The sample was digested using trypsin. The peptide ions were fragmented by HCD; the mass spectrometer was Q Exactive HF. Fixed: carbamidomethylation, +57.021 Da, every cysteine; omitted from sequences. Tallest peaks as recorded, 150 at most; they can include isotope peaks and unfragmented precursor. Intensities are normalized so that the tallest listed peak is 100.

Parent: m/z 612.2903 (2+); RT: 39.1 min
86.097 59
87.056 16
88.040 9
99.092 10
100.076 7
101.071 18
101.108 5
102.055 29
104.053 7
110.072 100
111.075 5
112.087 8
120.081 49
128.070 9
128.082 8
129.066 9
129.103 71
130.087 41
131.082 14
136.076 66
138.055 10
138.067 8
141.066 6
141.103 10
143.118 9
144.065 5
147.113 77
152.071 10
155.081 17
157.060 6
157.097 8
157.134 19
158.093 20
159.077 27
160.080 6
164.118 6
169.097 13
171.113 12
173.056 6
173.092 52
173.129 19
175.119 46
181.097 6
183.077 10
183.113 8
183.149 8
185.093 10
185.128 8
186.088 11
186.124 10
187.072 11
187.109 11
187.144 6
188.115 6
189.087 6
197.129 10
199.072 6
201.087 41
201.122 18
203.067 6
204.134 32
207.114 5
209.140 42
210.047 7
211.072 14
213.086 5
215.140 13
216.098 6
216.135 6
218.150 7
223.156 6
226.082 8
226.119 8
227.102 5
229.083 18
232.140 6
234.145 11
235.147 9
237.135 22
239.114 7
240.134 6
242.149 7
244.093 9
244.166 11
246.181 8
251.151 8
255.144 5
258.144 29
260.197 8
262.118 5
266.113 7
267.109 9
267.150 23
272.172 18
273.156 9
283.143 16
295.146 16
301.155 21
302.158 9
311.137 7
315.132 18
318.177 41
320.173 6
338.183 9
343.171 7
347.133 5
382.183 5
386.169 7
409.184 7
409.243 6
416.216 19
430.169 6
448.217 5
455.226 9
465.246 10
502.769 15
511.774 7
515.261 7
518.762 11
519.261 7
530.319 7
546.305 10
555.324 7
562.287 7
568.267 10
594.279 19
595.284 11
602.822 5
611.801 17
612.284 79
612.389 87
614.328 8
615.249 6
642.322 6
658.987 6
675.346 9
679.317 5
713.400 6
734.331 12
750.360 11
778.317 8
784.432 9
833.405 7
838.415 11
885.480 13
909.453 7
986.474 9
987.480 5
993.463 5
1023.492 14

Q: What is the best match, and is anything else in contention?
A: AENAYEHYVK
Reliability: 99%
Other contenders: none found

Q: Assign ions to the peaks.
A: y1 = 147.113, y2 = 246.181, y3 = 409.243, y4 = 546.305, y5 = 675.346, y5++ = 338.183, y6 = 838.415, y7 = 909.453, y7++ = 455.226, y8 = 1023.492, b2 = 201.087, b3 = 315.132, b4 = 386.169, y1-H2O = 129.103, y1-NH3 = 130.087, y9-NH3++ = 568.267, b2-H2O = 183.077, a2 = 173.092, N immonium = 87.056, K immonium = 101.108, E immonium = 102.055, H immonium = 110.072, Y immonium = 136.076, H immonium iso1 = 111.075